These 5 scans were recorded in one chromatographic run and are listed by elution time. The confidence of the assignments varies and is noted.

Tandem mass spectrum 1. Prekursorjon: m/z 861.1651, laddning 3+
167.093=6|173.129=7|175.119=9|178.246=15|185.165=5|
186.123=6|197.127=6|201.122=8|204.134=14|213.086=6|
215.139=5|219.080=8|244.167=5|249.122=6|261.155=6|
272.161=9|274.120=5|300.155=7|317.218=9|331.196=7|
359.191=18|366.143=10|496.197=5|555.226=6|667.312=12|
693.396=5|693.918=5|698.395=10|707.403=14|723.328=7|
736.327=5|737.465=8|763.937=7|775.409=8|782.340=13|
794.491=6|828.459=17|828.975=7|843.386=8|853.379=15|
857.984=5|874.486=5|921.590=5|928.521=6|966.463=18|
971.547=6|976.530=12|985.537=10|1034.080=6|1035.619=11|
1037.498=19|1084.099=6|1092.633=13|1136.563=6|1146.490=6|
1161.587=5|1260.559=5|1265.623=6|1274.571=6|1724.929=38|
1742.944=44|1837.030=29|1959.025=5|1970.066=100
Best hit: RPVVVSVIANPSH(cam)LESINPVVIGK
Assignment confidence: favoured
Fragment annotation: 173.129 int(SI-CO); 186.123 y2-H2O; 197.127 int(PV); 201.122 int(SI); 204.134 y2; 317.218 y3; 698.395 b13-H2O++; 707.403 b13++; 737.465 b7; 763.937 b14++; 828.459 b15++; 921.590 b9; 928.521 b17++; 976.530 b18-H2O++; 985.537 b18++; 1034.080 b19++; 1035.619 b10; 1724.929 b16-H2O; 1742.944 b16; 1970.066 b18

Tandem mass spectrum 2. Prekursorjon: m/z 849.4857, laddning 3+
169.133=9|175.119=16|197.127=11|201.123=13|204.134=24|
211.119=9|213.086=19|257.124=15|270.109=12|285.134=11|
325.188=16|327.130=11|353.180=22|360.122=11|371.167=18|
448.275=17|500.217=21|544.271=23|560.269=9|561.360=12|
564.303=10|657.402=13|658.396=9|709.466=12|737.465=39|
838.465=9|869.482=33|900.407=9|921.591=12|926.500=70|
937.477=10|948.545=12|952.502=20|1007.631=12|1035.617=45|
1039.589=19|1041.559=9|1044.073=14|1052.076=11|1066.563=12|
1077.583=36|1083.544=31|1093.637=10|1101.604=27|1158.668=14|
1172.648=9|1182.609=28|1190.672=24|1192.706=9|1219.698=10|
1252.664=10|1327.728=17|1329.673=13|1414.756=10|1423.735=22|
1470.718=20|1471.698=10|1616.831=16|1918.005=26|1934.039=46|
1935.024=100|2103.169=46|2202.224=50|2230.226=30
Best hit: RPVVVSVIANPSHLESINPVVIGK plus a sodium ion in place of a proton (+21.982 Da), site not determined
Assignment confidence: uncertain
Fragment annotation: 204.134 y2; 325.188 int(INP); 709.466 a7; 737.465 b7; 921.591 b9; 1007.631 a10; 1035.617 b10; 1077.583 y10; 1172.648 y11-H2O; 1190.672 y11; 1219.698 b12; 1327.728 y12; 1414.756 y13; 1918.005 b18-NH3; 1935.024 b18; 2202.224 a21; 2230.226 b21

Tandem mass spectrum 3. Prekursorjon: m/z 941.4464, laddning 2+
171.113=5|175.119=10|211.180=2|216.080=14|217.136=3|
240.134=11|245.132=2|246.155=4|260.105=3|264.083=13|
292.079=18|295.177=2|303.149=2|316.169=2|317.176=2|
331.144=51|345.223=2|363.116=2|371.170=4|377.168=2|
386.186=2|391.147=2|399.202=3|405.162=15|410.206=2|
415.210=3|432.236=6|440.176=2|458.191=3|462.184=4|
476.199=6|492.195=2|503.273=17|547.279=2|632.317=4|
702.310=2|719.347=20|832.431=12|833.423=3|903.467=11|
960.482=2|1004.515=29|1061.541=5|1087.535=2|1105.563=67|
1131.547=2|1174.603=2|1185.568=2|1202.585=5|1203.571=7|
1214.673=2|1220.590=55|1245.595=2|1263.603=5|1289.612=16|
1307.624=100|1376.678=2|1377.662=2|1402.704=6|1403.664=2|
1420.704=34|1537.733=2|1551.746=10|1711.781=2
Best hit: AVC(cam)MLSN(deam)TTAISEAWAR
Assignment confidence: secure
PTMs: carbamidomethylation on C3 and deamidation on N7
Formula: C79H128N22O27S2
Backbone bonds with an ion: 15 of 16
Source protein: Tubulin/FtsZ 2-layer sandwich domain-containing protein (g.28699, A0A1B6EJZ0)
Fragment annotation: 171.113 b2; 175.119 y1; 217.136 int(ML-CO); 245.132 int(ML); 246.155 y2; 260.105 int(VC(cam)); 264.083 int(C(cam)M-CO); 292.079 int(C(cam)M); 303.149 a3; 331.144 b3; 391.147 int(VC(cam)M); 405.162 int(C(cam)ML); 415.210 y3-NH3; 432.236 y3; 462.184 b4; 492.195 int(C(cam)MLS); 503.273 y4; 632.317 y5; 719.347 y6; 832.431 y7; 903.467 y8; 1004.515 y9; 1105.563 y10; 1202.585 y11-H2O; 1203.571 y11-NH3; 1220.590 y11; 1289.612 y12-H2O; 1307.624 y12; 1402.704 y13-H2O; 1420.704 y13; 1551.746 y14; 1711.781 y15

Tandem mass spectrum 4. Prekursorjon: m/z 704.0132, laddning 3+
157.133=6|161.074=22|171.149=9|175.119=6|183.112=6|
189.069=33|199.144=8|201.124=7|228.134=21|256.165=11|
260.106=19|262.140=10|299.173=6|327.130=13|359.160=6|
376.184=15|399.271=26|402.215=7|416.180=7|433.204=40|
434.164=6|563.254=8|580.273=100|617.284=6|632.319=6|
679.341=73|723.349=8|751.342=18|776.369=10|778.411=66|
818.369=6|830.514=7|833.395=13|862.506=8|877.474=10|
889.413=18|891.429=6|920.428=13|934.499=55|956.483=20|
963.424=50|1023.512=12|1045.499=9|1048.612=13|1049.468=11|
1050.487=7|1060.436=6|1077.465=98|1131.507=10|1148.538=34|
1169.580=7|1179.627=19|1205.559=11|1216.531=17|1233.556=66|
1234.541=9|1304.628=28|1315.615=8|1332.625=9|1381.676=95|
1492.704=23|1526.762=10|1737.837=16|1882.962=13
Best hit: GMALNLEPDNVGVVVFGNDK plus a sodium ion in place of a proton (+21.982 Da), site not determined
Assignment confidence: probable
Fragment annotation: 161.074 a2; 171.149 int(VV-CO); 189.069 b2; 199.144 int(VV); 228.134 int(LN); 256.165 int(VGV); 260.106 b3; 262.140 y2; 299.173 int(ALN); 359.160 y3-NH3; 376.184 y3; 416.180 y4-NH3; 433.204 y4; 434.164 int(FGND); 580.273 y5; 679.341 y6; 778.411 y7; 877.474 y8; 934.499 y9; 963.424 b9; 1049.468 a10; 1060.436 b10-NH3; 1077.465 b10; 1205.559 a12; 1216.531 b12-NH3; 1233.556 b12; 1304.628 a13; 1332.625 b13; 1381.676 y13; 1492.704 y14-H2O; 1737.837 y16

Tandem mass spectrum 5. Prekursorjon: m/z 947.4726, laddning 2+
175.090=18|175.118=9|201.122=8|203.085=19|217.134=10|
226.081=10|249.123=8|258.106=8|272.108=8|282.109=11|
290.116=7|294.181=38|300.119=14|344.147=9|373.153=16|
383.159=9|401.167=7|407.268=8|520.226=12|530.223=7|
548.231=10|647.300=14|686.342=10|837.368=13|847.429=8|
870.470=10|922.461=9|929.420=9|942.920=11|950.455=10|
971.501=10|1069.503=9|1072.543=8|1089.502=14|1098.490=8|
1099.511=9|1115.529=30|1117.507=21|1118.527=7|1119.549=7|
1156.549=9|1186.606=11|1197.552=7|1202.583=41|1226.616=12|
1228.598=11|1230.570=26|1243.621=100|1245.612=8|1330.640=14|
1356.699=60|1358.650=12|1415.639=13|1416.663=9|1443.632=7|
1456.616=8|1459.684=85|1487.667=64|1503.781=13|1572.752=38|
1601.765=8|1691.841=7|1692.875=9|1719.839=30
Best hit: unknown

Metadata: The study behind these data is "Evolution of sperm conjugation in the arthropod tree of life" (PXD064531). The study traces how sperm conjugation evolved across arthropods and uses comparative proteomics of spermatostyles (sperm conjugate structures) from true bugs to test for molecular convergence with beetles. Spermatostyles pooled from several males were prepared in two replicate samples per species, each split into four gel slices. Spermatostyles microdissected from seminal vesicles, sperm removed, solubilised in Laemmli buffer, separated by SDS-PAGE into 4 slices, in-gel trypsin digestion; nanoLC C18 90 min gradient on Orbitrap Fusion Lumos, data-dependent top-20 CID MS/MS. Sample details: organism: Cuerna striata; material: spermatostyles (pooled from several males); extract: SDS-PAGE gel slice, in-gel tryptic digest; fraction: gel slice 2. Cleaved with trypsin. Mass spectrometer: Orbitrap Fusion Lumos.